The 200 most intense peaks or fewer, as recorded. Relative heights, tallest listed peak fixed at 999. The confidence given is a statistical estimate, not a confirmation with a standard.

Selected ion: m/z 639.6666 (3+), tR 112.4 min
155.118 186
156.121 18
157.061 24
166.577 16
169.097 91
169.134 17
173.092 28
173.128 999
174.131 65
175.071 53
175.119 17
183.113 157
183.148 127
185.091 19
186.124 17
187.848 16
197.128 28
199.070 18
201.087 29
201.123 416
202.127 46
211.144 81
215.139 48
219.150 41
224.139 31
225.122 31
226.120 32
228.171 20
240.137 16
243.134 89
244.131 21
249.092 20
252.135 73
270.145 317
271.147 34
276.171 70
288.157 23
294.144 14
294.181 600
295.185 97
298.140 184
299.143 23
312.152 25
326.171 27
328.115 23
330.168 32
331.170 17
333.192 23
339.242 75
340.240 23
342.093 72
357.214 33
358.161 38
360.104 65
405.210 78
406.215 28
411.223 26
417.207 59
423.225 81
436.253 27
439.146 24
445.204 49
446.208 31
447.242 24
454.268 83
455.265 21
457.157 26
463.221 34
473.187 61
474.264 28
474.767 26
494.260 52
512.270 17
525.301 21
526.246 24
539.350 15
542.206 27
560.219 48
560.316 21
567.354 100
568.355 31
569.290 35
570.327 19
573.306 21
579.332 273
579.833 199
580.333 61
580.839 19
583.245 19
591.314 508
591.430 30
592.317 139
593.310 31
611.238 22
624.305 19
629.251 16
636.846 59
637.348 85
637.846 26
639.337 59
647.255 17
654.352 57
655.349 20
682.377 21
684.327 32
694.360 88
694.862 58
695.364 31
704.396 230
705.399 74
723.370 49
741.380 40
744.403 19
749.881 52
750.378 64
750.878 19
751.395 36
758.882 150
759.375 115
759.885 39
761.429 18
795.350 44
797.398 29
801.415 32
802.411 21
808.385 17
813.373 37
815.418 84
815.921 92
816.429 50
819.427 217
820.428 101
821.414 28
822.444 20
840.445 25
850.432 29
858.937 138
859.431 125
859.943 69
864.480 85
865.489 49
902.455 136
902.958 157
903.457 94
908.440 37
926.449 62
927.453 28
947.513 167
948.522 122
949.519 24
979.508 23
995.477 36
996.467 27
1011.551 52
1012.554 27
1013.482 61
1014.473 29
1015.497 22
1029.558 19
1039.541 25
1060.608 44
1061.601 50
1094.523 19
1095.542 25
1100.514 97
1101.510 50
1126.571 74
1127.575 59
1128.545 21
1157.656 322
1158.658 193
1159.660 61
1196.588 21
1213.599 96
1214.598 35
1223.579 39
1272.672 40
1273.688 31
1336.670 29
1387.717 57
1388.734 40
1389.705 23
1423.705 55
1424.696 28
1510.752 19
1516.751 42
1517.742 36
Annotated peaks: 294.181 (y2 +FK), 423.225 (y3 +E), 494.260 (y4 +A), 591.314 (y5 +P), 704.396 (y6 +L), 819.427 (y7 +D), 947.513 (y8 +K), 474.264 (y8++), 1060.608 (y9 +L), 1157.656 (y10 +P), 579.332 (y10++), 1272.672 (y11 +D), 636.846 (y11++), 1387.717 (y12 +D), 694.360 (y12++), 1516.751 (y13 +E), 758.882 (y13++), 815.418 (y14++ +L), 858.937 (y15++ +S), 902.455 (y16++ +S), 201.123 (b2 +LS), 288.157 (b3 +S), 1213.599 (b11), 276.171 (y2-H2O), 405.210 (y3-H2O), 573.306 (y5-H2O), 801.415 (y7-H2O), 570.327 (y10-H2O++), 749.881 (y13-H2O++), 850.432 (y15-NH3++), 183.113 (b2-H2O), 270.145 (b3-H2O), 512.270 (b5-H2O), 173.128 (a2), 157.061 (internal-SS-H2O), 169.097 (internal-PA), 173.092 (internal-AE-CO), 175.071 (internal-SS), 183.148 (internal-PL-CO), 201.087 (internal-AE), 211.144 (internal-PL), 215.139 (internal-LE-CO), 225.122 (internal-LE-H2O), 243.134 (internal-LE), 244.131 (internal-KD), 298.140 (internal-PAE), 326.171 (internal-DPL), 328.115 (internal-DDP), 330.168 (internal-SLE), 339.242 (internal-PLK), 342.093 (internal-EDD-H2O), 357.214 (internal-LKD), 358.161 (internal-LED), 360.104 (internal-EDD), 411.223 (internal-LPAE), 454.268 (internal-DPLK), 457.157 (internal-EDDP), 473.187 (internal-LEDD), 567.354 (internal-PLKDL), 174.131 (a2 M+1), 202.127 (b2 M+1), 271.147 (b3-H2O M+1), 295.185 (y2 M+1), 299.143 (internal-PAE M+1), 406.215 (y3-H2O M+1), 474.767 (y8++ M+1), 568.355 (internal-PLKDL M+1), 579.833 (y10++ M+1), 580.333 (y10++ M+2), 580.839 (y10++ M+3), 592.317 (y5 M+1), 637.348 (y11++ M+1), 637.846 (y11++ M+2), 694.862 (y12++ M+1), 695.364 (y12++ M+2), 705.399 (y6 M+1), 750.378 (y13-H2O++ M+1), 750.878 (y13-H2O++ M+2), 802.411 (y7-H2O M+1), 815.921 (y14++ M+1), 816.429 (y14++ M+2), 820.428 (y7 M+1), 902.958 (y16++ M+1), 903.457 (y16++ M+2), 948.522 (y8 M+1), 949.519 (y8 M+2), 1158.658 (y10 M+1), 1159.660 (y10 M+2), 1214.598 (b11 M+1), 1517.742 (y13 M+1)
Candidate peptides:
  LSSLEDDPLKDLPAEFK	confident
Mods: none; Intensity explained: 73%; Backbone bonds with an ion: 15 of 16; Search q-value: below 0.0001; Order not shown by the fragments: F16-K17
Likely interfering peptide: VPQLSESVAEATM[Oxidation]LNWK [z=3] - 197.128 (b2), 333.192 (y2), 525.301 (b5), 560.316 (y4), 741.380 (b7), 840.445 (b8)

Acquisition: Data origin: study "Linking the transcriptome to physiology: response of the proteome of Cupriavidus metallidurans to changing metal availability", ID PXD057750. Organism: Cupriavidus metallidurans CH34. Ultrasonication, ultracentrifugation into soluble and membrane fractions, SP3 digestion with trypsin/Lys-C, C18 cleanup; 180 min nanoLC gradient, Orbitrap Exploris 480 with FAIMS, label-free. Sample details: medium: Tris-buffered mineral salt medium with sodium gluconate. The digesting enzyme was trypsin. MS instrument: Orbitrap Exploris 480 | fragmentation: HCD.